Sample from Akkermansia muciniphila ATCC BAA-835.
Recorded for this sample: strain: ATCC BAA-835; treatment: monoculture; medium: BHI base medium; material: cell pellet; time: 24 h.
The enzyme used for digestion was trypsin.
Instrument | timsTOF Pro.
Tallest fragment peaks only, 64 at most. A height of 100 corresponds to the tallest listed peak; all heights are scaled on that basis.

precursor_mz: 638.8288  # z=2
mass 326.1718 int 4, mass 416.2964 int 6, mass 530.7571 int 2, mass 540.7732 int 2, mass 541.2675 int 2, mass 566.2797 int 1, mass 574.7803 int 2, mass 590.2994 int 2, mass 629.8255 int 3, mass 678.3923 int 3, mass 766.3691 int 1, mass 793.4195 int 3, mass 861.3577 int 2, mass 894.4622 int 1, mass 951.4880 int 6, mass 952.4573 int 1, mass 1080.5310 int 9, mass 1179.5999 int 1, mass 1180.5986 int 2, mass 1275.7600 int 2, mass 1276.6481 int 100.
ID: PVEGTDFDLRK
Est. probability: 99%
Modified residues: none
Molecular formula: C56H89N15O19
Theoretical neutral mass: 1275.6459 Da
Precursor error: -2.2 ppm
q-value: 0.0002
Organism: Akkermansia muciniphila
Order taken from the database: F7-D8, L9-K11
Peak identities: 326.1718 (b3) | 416.2964 (y3) | 540.7732 (y9++) | 590.2994 (y10++) | 629.8255 (precursor-H2O++) | 678.3923 (y5) | 793.4195 (y6) | 861.3577 (b8) | 894.4622 (y7) | 951.4880 (y8) | 1080.5310 (y9) | 1179.5999 (y10) | 1276.6481 (precursor)